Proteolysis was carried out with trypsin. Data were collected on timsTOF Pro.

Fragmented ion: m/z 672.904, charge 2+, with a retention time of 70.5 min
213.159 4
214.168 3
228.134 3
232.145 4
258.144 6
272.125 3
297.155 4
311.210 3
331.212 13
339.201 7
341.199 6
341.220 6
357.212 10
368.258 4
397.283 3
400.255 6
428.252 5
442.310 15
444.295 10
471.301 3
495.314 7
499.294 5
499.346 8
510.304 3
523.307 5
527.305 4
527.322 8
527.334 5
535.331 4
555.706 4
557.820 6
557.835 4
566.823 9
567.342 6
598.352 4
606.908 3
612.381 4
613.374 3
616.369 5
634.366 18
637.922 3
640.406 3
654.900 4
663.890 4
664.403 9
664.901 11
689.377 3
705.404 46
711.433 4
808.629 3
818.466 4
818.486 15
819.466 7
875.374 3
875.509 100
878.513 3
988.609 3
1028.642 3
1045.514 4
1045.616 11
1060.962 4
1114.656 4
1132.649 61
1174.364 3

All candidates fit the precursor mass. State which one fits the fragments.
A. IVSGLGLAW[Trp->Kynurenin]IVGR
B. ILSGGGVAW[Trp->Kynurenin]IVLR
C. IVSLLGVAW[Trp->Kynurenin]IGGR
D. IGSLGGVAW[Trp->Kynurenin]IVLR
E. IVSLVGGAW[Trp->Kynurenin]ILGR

Option A.

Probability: 90%
Peaks accounted for: 213.159 is b2; 228.134 is int. GLG; 232.145 is y2; 258.144 is int. SGL; 331.212 is y3; 339.201 is b4-H2O; 341.220 is int. GLGL; 357.212 is b4; 444.295 is y4; 523.307 is y10^2; 527.322 is b6; 557.820 is y11-H2O^2; 566.823 is y11^2; 616.369 is y12^2; 634.366 is y5; 640.406 is b7; 663.890 is parent-H2O^2; 664.403 is parent-NH3^2; 664.901 is parent-NH3^2 13C; 705.404 is y6; 711.433 is b8; 818.486 is y7; 875.509 is y8; 988.609 is y9; 1045.616 is y10; 1114.656 is y11-H2O; 1132.649 is y11